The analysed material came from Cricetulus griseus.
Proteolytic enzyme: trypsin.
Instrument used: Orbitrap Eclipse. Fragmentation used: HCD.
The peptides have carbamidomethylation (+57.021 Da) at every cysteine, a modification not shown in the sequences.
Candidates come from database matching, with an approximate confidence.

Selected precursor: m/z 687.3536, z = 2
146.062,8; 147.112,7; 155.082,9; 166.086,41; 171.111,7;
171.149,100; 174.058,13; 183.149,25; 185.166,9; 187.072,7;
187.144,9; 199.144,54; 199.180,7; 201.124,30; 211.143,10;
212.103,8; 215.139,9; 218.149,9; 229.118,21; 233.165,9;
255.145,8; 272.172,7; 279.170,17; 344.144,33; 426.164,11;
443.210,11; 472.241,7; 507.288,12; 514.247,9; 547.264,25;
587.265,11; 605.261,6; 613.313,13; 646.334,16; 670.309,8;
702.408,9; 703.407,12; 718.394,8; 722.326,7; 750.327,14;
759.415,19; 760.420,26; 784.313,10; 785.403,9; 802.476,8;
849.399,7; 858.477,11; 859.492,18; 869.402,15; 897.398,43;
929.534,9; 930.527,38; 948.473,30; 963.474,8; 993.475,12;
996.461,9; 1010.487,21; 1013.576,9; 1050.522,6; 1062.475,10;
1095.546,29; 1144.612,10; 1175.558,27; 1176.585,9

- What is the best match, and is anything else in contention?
  VVLDDKDYFLF [99%]

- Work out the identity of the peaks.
  166.09 is y1+ +F | 279.17 is y2+ +L | 1062.48 is y8+ | 1175.56 is y9+ +L | 199.14 is b2+ +VV | 785.40 is b7+ | 948.47 is b8+ +Y | 171.15 is a2+ | 344.14 is internal LDD | 426.16 is internal DYF | 443.21 is internal VLDD | 472.24 is internal LDDK

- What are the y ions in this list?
  y1, y2, y8 and y9.

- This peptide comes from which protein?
  10 kDa heat shock protein, mitochondrial (LOC113832935, A0A9J7KED2), residues 109 to 119; the same sequence is also encoded elsewhere (other genes: 5).

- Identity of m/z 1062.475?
  At m/z 1062.475: y8+, corresponding to the last 8 residues (DDKDYFLF), charge 1+.